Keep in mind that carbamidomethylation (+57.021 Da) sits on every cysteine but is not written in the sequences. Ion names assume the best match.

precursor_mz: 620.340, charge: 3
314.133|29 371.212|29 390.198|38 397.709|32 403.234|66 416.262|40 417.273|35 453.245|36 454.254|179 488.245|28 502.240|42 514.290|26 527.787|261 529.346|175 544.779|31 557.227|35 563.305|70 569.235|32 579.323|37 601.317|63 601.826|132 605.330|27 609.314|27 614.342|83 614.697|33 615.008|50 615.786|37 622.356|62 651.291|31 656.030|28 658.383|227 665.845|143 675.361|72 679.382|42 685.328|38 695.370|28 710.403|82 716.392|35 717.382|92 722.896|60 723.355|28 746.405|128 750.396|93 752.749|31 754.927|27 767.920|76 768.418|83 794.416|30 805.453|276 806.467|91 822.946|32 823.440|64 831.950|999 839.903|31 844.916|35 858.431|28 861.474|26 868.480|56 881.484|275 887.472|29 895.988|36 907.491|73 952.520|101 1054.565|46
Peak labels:
* 416.262 = y3 +IQR
* 529.346 = y4 +I
* 658.383 = y5 +E
* 805.453 = y6 +F
* 403.234 = y6^2+
* 952.520 = y7 +F
* 710.403 = y11^2+
* 767.920 = y12^2+ +D
* 831.950 = y13^2+ +Q
* 881.484 = y14^2+ +V
* 794.416 = b7
* 397.709 = b7^2+
* 907.491 = b8 +L
* 454.254 = b8^2+
* 1054.565 = b9 +F
* 527.787 = b9^2+
* 601.317 = b10^2+ +F
* 665.845 = b11^2+ +E
* 822.946 = y13-18^2+
* 823.440 = y13-17^2+
* 675.361 = b6-18
* 614.342 = p-18^3+
* 390.198 = internal-FEI
* 768.418 = y12^2+ isotope
Plausible peptides:
1. PVQDRPTLFFEIIQR | very strong
Modifications: none | Calculated mass: 1858.0101 Da | Intensity explained: 66% | Cleavages seen: 10 of 14 | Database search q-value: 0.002 | Neutral mass: 1857.998 Da | Residues the ladder does not order: R5-T7, I13-R15

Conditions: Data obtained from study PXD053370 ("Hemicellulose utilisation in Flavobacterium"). In terms of species, the sample is from Flavobacterium sp. F52. The sample: strain: DSM2064 (UW101); material: whole cells; medium: minimal A medium with xyloglucan. The digestion used trypsin. Measured on Orbitrap Fusion.